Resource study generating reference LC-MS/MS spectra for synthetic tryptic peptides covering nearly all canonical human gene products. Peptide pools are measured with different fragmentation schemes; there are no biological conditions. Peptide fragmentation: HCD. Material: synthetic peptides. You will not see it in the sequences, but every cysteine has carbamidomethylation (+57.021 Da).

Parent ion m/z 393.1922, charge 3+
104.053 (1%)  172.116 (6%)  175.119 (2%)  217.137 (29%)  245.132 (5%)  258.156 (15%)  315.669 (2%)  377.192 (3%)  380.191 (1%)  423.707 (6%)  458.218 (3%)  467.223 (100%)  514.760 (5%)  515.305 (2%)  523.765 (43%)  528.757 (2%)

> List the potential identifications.
MLSSEDSPRR (prob. 0.99)

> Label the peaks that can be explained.
mz,ion
104.053,immonium M
175.119,y1+
217.137,a2+
245.132,b2+
258.156,y4++
315.669,y5++
380.191,y6++
423.707,y7++
458.218,y8-H2O++
467.223,y8++
514.760,y9-H2O++
515.305,y4+
523.765,y9++

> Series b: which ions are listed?
b2.

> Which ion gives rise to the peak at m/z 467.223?
Assignment for m/z 467.223: y8++, i.e. the last 8 residues (SSEDSPRR), charge 2+.

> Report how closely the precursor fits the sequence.
That is an error of -0.8 ppm, since the calculated m/z is 393.1925.